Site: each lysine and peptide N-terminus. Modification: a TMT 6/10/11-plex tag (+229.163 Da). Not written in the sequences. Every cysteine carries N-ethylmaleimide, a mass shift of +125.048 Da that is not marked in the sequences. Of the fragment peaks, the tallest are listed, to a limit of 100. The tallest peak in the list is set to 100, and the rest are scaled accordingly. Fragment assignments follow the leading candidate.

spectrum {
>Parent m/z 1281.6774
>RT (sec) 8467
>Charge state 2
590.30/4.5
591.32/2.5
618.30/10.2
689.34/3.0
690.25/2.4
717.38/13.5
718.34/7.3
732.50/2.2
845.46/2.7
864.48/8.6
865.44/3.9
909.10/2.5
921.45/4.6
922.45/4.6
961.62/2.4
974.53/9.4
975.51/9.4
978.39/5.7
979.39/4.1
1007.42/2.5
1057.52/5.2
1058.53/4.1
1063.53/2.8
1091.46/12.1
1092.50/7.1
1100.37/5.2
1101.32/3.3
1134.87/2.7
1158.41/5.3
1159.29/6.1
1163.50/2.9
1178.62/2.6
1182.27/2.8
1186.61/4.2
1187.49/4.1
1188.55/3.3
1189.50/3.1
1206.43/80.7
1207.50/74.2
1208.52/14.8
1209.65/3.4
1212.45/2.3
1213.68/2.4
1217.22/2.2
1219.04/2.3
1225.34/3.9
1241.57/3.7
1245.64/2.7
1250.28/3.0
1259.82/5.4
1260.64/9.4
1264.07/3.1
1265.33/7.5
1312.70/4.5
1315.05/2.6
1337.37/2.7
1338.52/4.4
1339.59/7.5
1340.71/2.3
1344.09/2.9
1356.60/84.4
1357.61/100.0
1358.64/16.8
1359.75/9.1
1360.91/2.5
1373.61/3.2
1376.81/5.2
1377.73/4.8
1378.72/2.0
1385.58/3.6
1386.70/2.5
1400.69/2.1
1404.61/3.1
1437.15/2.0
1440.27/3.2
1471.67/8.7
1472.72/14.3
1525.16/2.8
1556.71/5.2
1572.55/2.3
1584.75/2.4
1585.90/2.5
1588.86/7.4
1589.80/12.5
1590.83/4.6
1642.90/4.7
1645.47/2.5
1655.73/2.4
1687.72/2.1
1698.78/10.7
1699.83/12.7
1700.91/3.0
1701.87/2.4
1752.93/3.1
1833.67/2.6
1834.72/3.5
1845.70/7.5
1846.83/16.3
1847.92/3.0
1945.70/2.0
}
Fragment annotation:
- 1356.60: y13
- 1206.43: b9
- 1207.50: b9 13C
- 717.38: b4
- 1699.83: y17 13C
- 1091.46: b8
- 1698.78: y17
- 618.30: b3
- 1471.67: y14
- 864.48: b5
- 1339.59: y13-NH3
- 718.34: b4 13C
- 1092.50: b8 13C
- 978.39: b7
- 1158.41: y11
- 1057.52: y10
- 921.45: b6
- 590.30: a3
- 979.39: b7 13C
- 1058.53: y10 13C
- 865.44: b5 13C
- 1241.57: y12-H2O
- 1834.72: b16 13C
- 1404.61: b11
- 689.34: a4
- 1063.53: a8
- 1833.67: b16
- 1178.62: a9
- 1585.90: y15 13C
- 1584.75: y15
- 1340.71: y13-NH3 13C
Possible identities: {"DSWVFGGIDPTTGTAVLQEIAR": "99%"}
Modified residues: only the fixed ones
Calculated monoisotopic mass: 2561.3329 Da
Matched intensity: 49%
Cleavages seen: 10 of 21
Protein: N-acetylated-alpha-linked acidic dipeptidase 2 (Naalad2, Q9CZR2)
Species: Mus musculus
Precursor neutral mass: 2561.340 Da

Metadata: Species sampled: Mus musculus. Protease used: trypsin. Instrument used: LTQ Orbitrap Velos. Fragmentation used: CID. Fragment tolerance: 0.5 m/z.